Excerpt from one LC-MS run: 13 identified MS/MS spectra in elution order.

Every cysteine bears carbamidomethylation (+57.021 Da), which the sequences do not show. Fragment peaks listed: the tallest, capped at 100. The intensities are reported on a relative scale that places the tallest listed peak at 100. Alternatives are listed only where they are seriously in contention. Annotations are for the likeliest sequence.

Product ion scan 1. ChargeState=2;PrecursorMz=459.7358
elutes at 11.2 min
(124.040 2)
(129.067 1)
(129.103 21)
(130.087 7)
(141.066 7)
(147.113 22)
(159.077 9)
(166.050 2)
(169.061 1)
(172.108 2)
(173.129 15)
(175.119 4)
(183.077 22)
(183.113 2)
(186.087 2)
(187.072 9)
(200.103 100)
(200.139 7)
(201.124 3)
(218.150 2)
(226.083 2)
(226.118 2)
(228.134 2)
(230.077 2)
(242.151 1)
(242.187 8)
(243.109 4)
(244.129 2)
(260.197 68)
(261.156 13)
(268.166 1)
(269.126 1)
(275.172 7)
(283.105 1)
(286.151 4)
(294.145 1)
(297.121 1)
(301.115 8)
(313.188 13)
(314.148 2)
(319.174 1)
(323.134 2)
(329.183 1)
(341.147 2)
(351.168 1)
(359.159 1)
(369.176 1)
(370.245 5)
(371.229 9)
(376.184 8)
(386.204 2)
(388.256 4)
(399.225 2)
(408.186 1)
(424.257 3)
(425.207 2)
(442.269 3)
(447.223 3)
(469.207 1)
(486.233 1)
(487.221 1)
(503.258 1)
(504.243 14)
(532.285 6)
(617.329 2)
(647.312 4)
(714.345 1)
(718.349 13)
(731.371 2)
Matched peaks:
175.119	y1
319.174	y3
532.285	y5
647.312	y6
718.349	y7
201.124	b2
351.168	y7-NH3 2+
183.113	b2-H2O
369.176	b4-H2O
173.129	a2
Best hit: TVADNVSGR
Chance of being right: 90%
Other contenders: none
Bond coverage: 5 of 8 | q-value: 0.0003

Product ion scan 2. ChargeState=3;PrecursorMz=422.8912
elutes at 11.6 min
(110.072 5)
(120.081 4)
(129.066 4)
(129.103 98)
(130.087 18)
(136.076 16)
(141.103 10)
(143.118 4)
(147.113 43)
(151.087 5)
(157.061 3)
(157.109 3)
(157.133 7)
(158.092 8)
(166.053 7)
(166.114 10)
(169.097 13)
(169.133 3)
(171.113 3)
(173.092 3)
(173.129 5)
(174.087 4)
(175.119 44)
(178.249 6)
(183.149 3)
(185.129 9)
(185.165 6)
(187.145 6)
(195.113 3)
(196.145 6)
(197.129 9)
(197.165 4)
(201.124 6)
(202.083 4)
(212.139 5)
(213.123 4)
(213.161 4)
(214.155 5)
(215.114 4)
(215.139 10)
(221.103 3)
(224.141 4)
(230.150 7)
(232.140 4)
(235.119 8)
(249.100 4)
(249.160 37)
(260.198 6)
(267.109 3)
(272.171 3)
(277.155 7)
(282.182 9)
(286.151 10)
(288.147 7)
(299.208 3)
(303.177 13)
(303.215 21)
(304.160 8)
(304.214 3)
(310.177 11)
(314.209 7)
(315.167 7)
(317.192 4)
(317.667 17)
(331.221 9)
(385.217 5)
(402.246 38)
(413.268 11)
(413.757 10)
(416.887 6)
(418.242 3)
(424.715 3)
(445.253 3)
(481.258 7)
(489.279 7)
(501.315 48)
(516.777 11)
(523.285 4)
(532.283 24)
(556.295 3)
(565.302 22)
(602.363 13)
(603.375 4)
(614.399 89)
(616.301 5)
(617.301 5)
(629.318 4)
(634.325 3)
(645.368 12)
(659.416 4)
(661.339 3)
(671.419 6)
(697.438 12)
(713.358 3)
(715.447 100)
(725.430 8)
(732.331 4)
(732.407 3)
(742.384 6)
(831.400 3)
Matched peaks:
175.119	y1
331.221	y2
166.114	y2 2+
634.325	y5
317.667	y5 2+
424.715	y7 2+
481.258	y8 2+
516.777	y9 2+
565.302	y10 2+
235.119	b2
157.109	y1-H2O
158.092	y1-NH3
215.114	y3-NH3 2+
617.301	y5-NH3
732.331	y6-NH3
831.400	y7-NH3
556.295	y10-H2O 2+
288.147	b3-H2O
416.887	parent-H2O 3+
110.072	Imm-H
Best hit: HPALVDSTDRR
Chance of being right: 99%
Other contenders: none
Bond coverage: 7 of 10 | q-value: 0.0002
Apparently also in the isolation window: KTLVVAGR (2+), giving b2 230.150, y2 232.140, y3 303.177, y4 402.246, y5 501.315, y6 614.399, y7 715.447

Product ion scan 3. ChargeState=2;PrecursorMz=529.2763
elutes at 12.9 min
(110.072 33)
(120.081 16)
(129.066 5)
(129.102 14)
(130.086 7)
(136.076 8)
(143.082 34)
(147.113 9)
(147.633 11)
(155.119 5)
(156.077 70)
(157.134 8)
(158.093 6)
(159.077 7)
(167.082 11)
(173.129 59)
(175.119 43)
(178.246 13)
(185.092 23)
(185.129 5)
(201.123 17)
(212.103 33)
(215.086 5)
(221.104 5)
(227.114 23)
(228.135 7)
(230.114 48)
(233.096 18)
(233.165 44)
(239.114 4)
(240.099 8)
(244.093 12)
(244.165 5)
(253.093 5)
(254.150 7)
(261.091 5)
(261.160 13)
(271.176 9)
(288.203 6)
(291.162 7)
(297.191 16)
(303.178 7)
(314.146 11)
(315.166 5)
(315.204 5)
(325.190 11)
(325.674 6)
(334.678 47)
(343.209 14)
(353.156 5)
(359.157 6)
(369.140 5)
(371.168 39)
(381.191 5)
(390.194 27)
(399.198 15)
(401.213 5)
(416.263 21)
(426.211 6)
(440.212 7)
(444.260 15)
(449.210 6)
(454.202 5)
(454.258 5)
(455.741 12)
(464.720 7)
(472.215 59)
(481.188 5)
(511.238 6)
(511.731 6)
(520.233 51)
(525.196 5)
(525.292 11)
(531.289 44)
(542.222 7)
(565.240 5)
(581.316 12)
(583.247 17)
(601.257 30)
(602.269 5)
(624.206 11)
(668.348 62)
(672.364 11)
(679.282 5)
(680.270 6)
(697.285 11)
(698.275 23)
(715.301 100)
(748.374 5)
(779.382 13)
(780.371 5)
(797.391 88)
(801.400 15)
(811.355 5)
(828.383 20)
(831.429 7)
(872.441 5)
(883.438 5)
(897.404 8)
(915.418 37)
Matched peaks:
175.119	y1
343.209	y3
444.260	y4
581.316	y5
291.162	y5 2+
668.348	y6
334.678	y6 2+
797.391	y7
399.198	y7 2+
455.741	y8 2+
261.160	b2
883.438	b8
158.093	y1-NH3
325.674	y6-H2O 2+
779.382	y7-H2O
780.371	y7-NH3
390.194	y7-H2O 2+
233.165	a2
110.072	Imm-H
120.081	Imm-F
Best hit: FIESHTPAR
Chance of being right: 99%
Other contenders: none
Bond coverage: 7 of 8 | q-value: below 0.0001

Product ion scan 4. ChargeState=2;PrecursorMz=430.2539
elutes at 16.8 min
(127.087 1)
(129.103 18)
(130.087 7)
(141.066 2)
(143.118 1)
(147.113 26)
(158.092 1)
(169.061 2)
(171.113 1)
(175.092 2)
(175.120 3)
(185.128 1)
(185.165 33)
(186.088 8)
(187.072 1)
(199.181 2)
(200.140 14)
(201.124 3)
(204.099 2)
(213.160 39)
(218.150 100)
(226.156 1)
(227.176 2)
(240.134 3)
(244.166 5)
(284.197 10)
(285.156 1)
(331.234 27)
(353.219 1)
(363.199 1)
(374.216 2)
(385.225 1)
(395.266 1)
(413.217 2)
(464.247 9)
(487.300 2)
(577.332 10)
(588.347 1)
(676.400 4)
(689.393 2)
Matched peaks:
175.120	y1
374.216	y4
487.300	y5
588.347	y6
689.393	y7
171.113	b2
158.092	y1-NH3
143.118	a2
244.166	a3
Best hit: VATTLAAGR
Chance of being right: 90%
Other contenders: none
Bond coverage: 5 of 8 | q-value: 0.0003
Apparently also in the isolation window: ANVLTTSR (2+), giving b2 186.088, b3 285.156, y3 363.199, y4 464.247, y5 577.332, y6 676.400

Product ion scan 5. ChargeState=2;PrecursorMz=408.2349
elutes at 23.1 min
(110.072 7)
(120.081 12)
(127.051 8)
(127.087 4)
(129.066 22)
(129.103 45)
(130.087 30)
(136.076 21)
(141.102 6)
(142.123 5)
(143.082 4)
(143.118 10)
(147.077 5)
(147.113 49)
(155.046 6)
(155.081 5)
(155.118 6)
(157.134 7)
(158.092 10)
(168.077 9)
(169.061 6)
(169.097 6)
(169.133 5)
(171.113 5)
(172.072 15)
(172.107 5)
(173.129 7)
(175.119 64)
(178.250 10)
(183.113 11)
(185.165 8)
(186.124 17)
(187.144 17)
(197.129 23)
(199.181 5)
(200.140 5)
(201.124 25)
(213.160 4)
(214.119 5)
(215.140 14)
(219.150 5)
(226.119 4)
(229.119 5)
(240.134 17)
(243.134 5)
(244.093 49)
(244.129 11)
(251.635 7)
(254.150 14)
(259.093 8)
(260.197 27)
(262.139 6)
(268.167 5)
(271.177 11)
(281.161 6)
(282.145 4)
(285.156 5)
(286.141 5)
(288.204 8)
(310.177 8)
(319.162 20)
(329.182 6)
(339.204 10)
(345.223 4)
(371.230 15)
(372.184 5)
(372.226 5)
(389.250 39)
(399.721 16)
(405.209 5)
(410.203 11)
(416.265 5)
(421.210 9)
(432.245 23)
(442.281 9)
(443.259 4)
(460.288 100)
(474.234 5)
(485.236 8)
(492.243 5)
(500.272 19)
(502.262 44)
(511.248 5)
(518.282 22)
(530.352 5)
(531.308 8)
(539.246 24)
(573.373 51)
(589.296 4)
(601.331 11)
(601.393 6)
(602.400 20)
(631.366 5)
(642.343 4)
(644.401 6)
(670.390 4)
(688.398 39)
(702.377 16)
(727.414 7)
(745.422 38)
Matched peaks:
175.119	y1
405.209	y3
502.262	y4
251.635	y4 2+
601.331	y5
702.377	y6
215.140	b2
158.092	y1-NH3
485.236	y4-NH3
197.129	b2-H2O
187.144	a2
399.721	parent-NH3 2+
Best hit: ITVPTER
Chance of being right: 95%
Other contenders: none
Bond coverage: 5 of 6 | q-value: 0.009
Apparently also in the isolation window: AGDLATIR (2+), giving b2 129.066, b3 244.093, y2 288.204, y3 389.250, y4 460.288, y5 573.373, b7 642.343, y6 688.398, y7 745.422

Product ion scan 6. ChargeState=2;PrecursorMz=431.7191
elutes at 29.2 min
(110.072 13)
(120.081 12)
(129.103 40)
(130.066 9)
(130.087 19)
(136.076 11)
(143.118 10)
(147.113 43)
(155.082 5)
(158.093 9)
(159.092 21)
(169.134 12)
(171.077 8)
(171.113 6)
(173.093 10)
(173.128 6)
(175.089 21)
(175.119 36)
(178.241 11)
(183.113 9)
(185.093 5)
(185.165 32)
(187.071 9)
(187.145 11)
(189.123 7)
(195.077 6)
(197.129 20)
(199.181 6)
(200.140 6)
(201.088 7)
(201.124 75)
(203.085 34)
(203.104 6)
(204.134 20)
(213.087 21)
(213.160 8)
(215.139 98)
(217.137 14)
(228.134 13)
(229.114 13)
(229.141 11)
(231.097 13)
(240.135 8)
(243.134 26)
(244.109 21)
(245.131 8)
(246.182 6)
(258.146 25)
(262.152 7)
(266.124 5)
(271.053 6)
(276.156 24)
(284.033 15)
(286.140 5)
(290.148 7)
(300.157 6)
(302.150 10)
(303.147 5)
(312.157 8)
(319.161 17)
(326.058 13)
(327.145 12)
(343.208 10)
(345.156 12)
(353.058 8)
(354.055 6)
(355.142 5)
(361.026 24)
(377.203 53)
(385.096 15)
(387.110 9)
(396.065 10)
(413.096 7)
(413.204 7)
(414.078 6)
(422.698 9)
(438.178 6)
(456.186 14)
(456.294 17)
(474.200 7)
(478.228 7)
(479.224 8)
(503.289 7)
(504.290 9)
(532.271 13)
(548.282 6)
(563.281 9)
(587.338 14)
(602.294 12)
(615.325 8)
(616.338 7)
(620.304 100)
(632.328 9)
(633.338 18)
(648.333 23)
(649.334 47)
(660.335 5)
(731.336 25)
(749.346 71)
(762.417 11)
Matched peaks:
147.113	y1
276.156	y2
377.203	y3
563.281	y4
620.304	y5
749.346	y6
243.134	b2
300.157	b3
129.103	y1-H2O
130.087	y1-NH3
258.146	y2-H2O
602.294	y5-H2O
731.336	y6-H2O
215.139	a2
327.145	GWT-H2O internal
345.156	GWT internal
474.200	EGWT internal
159.092	Imm-W
Best hit: LEGWTEK
Chance of being right: 99%
Other contenders: none
Bond coverage: 6 of 6 | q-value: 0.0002

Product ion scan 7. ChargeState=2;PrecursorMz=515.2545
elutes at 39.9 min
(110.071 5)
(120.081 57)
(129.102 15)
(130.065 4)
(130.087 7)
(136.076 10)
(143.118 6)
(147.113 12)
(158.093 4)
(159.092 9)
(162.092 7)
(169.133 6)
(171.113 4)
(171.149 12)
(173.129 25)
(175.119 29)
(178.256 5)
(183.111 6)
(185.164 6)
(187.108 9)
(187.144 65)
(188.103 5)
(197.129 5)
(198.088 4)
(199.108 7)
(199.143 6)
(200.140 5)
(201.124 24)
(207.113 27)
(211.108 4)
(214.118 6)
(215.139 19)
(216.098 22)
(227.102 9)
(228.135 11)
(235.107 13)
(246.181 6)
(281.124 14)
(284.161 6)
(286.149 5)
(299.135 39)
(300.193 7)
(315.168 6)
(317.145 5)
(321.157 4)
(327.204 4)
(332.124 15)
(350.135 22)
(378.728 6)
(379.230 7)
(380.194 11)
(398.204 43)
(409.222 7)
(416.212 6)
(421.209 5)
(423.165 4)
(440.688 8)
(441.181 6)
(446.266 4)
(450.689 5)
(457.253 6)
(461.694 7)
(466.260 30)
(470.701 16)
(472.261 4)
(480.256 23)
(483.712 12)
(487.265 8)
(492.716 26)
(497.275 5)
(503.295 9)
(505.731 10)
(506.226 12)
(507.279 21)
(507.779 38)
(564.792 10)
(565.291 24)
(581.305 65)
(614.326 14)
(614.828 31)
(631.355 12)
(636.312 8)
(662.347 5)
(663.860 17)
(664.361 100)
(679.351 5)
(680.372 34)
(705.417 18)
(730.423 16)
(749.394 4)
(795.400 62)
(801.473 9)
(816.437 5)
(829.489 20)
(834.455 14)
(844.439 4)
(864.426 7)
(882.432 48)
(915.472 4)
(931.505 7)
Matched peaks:
175.119	y1
409.222	y3
480.256	y4
581.305	y5
680.372	y6
795.400	y7
398.204	y7 2+
882.432	y8
235.107	b2
350.135	b3
158.093	y1-NH3
321.157	y2-NH3
864.426	y8-H2O
332.124	b3-H2O
207.113	a2
120.081	Imm-F
136.076	Imm-Y
Best hit: FSDVTAAYR
Chance of being right: 99%
Other contenders: none
Bond coverage: 7 of 8 | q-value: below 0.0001

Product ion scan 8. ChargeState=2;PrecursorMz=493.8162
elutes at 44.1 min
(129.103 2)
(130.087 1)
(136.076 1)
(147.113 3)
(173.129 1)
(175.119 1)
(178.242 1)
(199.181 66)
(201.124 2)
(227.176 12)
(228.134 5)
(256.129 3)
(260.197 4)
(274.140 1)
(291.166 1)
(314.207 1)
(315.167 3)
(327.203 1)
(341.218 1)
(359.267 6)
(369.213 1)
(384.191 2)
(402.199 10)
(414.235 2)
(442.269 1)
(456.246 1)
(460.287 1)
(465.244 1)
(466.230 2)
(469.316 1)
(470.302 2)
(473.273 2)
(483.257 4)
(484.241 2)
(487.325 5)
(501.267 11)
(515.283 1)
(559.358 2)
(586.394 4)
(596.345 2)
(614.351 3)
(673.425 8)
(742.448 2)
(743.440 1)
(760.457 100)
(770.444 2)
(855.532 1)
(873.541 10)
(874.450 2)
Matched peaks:
147.113	y1
260.197	y2
359.267	y3
487.325	y4
586.394	y5
673.425	y6
760.457	y7
873.541	y8
227.176	b2
314.207	b3
129.103	y1-H2O
130.087	y1-NH3
469.316	y4-H2O
470.302	y4-NH3
742.448	y7-H2O
855.532	y8-H2O
199.181	a2
173.129	IS-CO internal
201.124	IS internal
228.134	VQ internal
256.129	SSV-H2O internal
274.140	SSV internal
315.167	SVQ internal
327.203	VQV internal
341.218	QVL internal
402.199	SSVQ internal
414.235	SVQV internal
Best hit: LISSVQVLK
Chance of being right: 99%
Other contenders: none
Bond coverage: 8 of 8 | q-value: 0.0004

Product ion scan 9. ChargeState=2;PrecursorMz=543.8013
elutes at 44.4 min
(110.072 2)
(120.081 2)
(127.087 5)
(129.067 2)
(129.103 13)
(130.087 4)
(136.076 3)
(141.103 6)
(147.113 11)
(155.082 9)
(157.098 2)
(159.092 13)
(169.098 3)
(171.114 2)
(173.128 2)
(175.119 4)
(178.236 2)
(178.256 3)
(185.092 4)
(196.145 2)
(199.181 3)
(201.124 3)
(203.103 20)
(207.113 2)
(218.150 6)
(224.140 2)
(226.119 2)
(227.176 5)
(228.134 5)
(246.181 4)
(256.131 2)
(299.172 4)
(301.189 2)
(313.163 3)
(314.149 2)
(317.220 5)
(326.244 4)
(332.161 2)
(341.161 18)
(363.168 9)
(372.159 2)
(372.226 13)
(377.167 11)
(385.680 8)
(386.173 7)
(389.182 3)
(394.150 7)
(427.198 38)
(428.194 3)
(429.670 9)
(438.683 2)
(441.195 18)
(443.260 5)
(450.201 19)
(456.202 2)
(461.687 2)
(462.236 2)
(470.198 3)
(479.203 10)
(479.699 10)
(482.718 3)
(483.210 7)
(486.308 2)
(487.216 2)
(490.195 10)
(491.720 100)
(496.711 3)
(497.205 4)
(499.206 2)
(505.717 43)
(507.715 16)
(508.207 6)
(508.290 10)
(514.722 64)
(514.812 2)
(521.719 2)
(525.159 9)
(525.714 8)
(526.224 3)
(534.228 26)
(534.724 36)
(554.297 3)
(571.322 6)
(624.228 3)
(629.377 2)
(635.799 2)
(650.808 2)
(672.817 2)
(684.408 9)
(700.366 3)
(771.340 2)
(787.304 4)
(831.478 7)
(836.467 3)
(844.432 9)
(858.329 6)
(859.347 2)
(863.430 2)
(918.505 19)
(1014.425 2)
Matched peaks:
147.113	y1
218.150	y2
372.226	y4
443.260	y5
571.322	y6
684.408	y7
831.478	y8
918.505	y9
508.290	y10 2+
169.098	b2
256.131	b3
129.103	y1-H2O
130.087	y1-NH3
201.124	y2-NH3
554.297	y6-NH3
141.103	a2
228.134	a3
120.081	Imm-F
Best hit: APSFLQAPGAK
Chance of being right: 90%
Other contenders: none
Bond coverage: 9 of 10 | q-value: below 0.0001

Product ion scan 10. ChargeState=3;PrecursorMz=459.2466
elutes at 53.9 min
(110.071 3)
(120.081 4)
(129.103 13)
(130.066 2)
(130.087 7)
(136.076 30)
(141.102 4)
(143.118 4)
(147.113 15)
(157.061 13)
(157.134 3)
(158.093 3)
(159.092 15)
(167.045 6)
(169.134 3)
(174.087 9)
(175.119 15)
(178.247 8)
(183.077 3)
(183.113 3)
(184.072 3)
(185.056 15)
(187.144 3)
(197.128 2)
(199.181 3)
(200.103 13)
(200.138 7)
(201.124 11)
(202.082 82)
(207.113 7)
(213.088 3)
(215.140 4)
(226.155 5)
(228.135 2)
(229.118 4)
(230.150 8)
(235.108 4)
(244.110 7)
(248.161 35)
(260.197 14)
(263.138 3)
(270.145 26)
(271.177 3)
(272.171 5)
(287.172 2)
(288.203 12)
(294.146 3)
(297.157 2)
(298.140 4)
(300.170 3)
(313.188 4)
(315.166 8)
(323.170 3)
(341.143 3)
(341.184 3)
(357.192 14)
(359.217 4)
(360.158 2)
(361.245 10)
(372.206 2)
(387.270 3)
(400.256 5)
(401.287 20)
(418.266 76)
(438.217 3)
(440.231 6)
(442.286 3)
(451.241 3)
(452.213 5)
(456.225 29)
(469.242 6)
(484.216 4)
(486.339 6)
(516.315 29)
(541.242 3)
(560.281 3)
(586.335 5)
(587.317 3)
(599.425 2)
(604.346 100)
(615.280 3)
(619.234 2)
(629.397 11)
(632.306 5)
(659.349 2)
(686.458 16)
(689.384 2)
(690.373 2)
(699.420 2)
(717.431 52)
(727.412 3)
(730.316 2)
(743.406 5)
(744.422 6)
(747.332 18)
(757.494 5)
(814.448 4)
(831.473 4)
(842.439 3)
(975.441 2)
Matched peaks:
175.119	y1
288.203	y2
401.287	y3
516.315	y4
629.397	y5
744.422	y6
226.155	b2
341.184	b3
469.242	b4
632.306	b5
747.332	b6
975.441	b8
158.093	y1-NH3
271.177	y2-NH3
323.170	b3-H2O
452.213	b4-NH3
615.280	b5-NH3
313.188	a3
136.076	Imm-Y
Best hit: KPDQYDLDLIR
Chance of being right: 99%
Other contenders: none
Bond coverage: 9 of 10 | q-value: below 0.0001
Apparently also in the isolation window: SNIWGLTK (2+), giving y1 147.113, b2 202.082, y2 248.161, b3 315.166, y3 361.245, y4 418.266, y5 604.346, y6 717.431, y7 831.473

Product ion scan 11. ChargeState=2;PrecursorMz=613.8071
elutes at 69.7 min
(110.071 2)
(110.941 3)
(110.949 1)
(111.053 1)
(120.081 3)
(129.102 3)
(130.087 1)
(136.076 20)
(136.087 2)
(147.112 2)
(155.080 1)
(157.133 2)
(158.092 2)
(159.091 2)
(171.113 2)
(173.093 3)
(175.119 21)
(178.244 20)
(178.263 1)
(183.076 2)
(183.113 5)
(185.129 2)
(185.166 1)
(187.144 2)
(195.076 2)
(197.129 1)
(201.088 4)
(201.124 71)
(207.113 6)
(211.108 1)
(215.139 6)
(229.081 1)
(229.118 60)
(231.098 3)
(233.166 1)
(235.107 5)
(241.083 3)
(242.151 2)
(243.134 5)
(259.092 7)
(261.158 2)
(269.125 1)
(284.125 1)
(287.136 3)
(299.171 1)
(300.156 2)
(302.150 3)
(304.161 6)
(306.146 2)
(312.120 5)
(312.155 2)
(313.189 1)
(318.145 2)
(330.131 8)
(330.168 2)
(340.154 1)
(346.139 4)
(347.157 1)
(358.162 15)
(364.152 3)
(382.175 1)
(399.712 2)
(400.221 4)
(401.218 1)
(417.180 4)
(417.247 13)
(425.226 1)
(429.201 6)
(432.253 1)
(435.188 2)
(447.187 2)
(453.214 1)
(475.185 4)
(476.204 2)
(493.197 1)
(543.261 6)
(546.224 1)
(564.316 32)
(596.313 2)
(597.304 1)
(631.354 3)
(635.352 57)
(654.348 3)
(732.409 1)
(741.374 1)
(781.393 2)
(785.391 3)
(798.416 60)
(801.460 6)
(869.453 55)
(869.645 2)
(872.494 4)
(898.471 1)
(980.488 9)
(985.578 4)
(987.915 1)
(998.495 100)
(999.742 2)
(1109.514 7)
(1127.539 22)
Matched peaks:
175.119	y1
304.161	y2
417.247	y3
564.316	y4
635.352	y5
798.416	y6
399.712	y6 2+
869.453	y7
998.495	y8
1127.539	y9
229.118	b2
358.162	b3
429.201	b4
158.092	y1-NH3
287.136	y2-NH3
400.221	y3-NH3
781.393	y6-NH3
980.488	y8-H2O
211.108	b2-H2O
340.154	b3-H2O
201.124	a2
330.168	a3
173.093	EA-CO internal
183.076	EA-H2O internal
201.088	EA internal
207.113	AY-CO internal
231.098	EE-CO internal
233.166	FL-CO internal
235.107	AY internal
241.083	EE-H2O internal
259.092	EE internal
261.158	FL internal
306.146	AYA internal
312.120	EEA-H2O internal
330.131	EEA internal
346.139	EAY-H2O internal
364.152	EAY internal
382.175	YAF internal
435.188	EAYA internal
453.214	AYAF internal
493.197	EEAY internal
120.081	Imm-F
136.076	Imm-Y
Best hit: VEEAYAFLER
Chance of being right: 99%
Other contenders: none
Bond coverage: 9 of 9 | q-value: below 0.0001
Apparently also in the isolation window: EILAGIQAGLSR (2+), giving b2 243.134, y6 631.354, y8 801.460, y9 872.494, y10 985.578

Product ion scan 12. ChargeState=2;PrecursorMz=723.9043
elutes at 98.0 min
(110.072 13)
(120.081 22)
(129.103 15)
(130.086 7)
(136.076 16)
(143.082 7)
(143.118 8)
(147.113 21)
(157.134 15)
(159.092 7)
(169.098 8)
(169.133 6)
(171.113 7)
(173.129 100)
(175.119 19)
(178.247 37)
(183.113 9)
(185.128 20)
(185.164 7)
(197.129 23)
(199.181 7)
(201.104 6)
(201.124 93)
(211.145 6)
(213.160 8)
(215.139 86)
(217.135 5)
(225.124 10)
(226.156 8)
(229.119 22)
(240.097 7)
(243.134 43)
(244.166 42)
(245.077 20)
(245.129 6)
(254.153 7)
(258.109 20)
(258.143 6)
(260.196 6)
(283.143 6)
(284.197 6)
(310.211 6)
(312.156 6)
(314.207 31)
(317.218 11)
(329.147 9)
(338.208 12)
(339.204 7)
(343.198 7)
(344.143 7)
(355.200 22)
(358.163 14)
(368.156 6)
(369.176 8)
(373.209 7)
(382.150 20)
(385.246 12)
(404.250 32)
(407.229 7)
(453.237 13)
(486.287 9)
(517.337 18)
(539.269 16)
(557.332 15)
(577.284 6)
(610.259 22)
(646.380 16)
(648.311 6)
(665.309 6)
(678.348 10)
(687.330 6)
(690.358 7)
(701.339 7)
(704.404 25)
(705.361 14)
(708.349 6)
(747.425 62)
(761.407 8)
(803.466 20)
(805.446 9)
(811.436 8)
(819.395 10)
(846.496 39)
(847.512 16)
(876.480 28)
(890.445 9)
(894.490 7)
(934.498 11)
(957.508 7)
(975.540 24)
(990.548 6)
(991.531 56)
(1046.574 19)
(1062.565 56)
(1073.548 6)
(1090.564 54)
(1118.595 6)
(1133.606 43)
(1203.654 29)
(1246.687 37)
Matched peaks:
147.113	y1
244.166	y2
373.209	y3
486.287	y4
557.332	y5
704.404	y6
803.466	y7
934.498	y8
991.531	y9
1062.565	y10
1133.606	y11
1246.687	y12
201.124	b2
314.207	b3
385.246	b4
1203.654	b12
129.103	y1-H2O
130.086	y1-NH3
226.156	y2-H2O
355.200	y3-H2O
183.113	b2-H2O
173.129	a2
284.197	VLA internal
120.081	Imm-F
Best hit: TVLAAGMVFALEPK
Chance of being right: 99%
Other contenders: none
Bond coverage: 12 of 13 | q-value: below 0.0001
Apparently also in the isolation window: ELLDEVTEISGLK (2+), giving b2 243.134, y2 260.196, y3 317.218, y4 404.250, y5 517.337, y6 646.380, y7 747.425, y8 846.496, y9 975.540, y10 1090.564

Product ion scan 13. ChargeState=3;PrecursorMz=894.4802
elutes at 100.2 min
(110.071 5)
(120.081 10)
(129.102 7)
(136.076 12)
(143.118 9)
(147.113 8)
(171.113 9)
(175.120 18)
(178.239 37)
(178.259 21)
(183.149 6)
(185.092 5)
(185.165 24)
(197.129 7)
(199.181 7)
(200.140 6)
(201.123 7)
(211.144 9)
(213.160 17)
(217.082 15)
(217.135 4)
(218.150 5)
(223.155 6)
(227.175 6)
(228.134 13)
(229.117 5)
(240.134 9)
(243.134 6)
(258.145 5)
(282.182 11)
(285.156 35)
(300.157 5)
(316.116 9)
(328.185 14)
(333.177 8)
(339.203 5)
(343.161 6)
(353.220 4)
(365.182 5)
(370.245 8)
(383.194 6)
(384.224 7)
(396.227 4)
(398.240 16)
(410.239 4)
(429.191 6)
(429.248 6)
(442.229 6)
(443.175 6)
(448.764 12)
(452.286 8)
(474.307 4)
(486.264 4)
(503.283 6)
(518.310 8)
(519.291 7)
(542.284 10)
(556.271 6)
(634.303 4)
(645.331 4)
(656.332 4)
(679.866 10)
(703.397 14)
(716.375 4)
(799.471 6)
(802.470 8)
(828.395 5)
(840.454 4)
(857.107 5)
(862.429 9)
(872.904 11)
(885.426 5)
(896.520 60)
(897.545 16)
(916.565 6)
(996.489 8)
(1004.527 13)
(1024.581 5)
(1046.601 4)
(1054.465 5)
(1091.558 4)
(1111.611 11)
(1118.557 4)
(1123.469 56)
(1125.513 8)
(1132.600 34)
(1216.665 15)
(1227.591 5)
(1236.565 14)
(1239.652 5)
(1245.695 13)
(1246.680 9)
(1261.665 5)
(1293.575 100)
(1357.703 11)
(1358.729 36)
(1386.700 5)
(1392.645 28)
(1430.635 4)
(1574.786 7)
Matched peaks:
175.120	y1
474.307	y4
799.471	y7
896.520	y8
448.764	y8 2+
1024.581	y9
1111.611	y10
1239.652	y12
228.134	b3
343.161	b4
442.229	b5
656.332	b7
828.395	b9
996.489	b11-H2O
200.140	a3
120.081	Imm-F
Best hit: AGVDVVDTASVPLAFGASQPPVETVVR
Chance of being right: 90%
Other contenders: none
Bond coverage: 12 of 26 | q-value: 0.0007
Apparently also in the isolation window: VLDTPSEELVSLAVDAK (2+), giving y1 147.113, b2 213.160, y2 218.150, b3 328.185, y3 333.177, y5 503.283, y7 703.397, y8 802.470

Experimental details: The sample under study is from Moorella thermoacetica ATCC 39073. Experimental condition: strain: ATCC 39073. Proteolysis was carried out with trypsin. For these measurements the instrument was Orbitrap Fusion Lumos and fragmentation was done by HCD.